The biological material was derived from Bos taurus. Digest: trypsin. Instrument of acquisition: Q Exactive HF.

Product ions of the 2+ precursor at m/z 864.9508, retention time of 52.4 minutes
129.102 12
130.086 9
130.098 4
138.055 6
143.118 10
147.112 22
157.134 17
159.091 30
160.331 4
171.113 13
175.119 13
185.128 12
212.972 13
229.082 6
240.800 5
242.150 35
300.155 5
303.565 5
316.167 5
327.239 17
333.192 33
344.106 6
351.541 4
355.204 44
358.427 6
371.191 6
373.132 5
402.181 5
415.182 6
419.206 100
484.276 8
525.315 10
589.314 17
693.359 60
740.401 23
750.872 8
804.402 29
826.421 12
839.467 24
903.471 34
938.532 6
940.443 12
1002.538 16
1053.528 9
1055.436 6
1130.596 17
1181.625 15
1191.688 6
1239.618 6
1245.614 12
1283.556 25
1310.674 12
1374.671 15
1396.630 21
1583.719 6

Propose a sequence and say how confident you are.
AIGLEDQVVSQGIPM(ox)R [very high, 99%]

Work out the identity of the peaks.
[(143.118, "int(IG-CO)"), (157.134, "a2"), (171.113, "int(IG)"), (175.119, "y1"), (185.128, "b2"), (242.150, "b3"), (300.155, "int(GLE)"), (373.132, "int(EDQ)"), (402.181, "y3-NH3"), (415.182, "int(GLED)"), (419.206, "y3"), (484.276, "b5"), (525.315, "y5-CH4SO"), (589.314, "y5"), (740.401, "y7-CH4SO"), (804.402, "y7"), (826.421, "b8"), (839.467, "y8-CH4SO"), (903.471, "y8"), (1002.538, "y9"), (1130.596, "y10"), (1181.625, "y11-CH4SO"), (1245.614, "y11"), (1310.674, "y12-CH4SO"), (1374.671, "y12")]